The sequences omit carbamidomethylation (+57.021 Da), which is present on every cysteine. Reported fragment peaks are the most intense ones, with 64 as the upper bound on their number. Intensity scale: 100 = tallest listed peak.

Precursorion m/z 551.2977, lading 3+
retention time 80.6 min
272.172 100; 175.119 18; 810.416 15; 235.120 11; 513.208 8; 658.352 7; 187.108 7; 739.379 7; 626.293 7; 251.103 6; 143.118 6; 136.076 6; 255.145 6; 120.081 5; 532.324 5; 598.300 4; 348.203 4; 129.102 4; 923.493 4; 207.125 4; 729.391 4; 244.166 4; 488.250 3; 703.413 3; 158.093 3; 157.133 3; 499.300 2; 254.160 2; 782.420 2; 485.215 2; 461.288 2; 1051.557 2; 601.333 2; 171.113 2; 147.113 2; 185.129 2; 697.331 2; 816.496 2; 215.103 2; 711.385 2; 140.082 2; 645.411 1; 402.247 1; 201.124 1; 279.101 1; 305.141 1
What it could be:
* DYPHILALAGLTDPR (confidence 99%)
Formula: C75H118N20O22
Explained intensity: 87%
Backbone bonds with an ion: 11 of 14
Protein match: Oligopeptidase B (SAMN04488557_1449, A0A1I7NBA0)
Residues: 644-658
Measured neutral mass: 1650.871 Da
Residues whose order the peaks leave open: D1-Y2, P3-H4, T12-D13
Assigned peaks:
175.12	y(1)
272.17	y(2)
488.25	y(4)
601.33	y(5)
658.35	y(6)
729.39	y(7)
279.10	b(2)
513.21	b(4)
626.29	b(5)
739.38	b(6)
810.42	b(7)
923.49	b(8)
1051.56	b(10)
158.09	y(1)-NH3
254.16	y(2)-H2O
255.15	y(2)-NH3
711.39	y(7)-H2O
251.10	a(2)
485.22	a(4)
598.30	a(5)
782.42	a(7)
143.12	internal GL-CO
157.13	internal LA-CO
171.11	internal GL
185.13	internal LA
207.13	internal PH-CO
235.12	internal PH
348.20	internal PHI
461.29	internal PHIL
532.32	internal PHILA
645.41	internal PHILAL
136.08	imm(Y)

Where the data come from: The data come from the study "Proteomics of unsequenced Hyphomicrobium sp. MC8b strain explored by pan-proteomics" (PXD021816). Source organism: Hyphomicrobium sp. MC8b. Experimental condition: strain: MC8b; material: cells; medium: mineral minimal medium; time: exponential phase; genome: PRJEB40967. The proteins were cleaved with trypsin. Spectrometer: Q Exactive HF.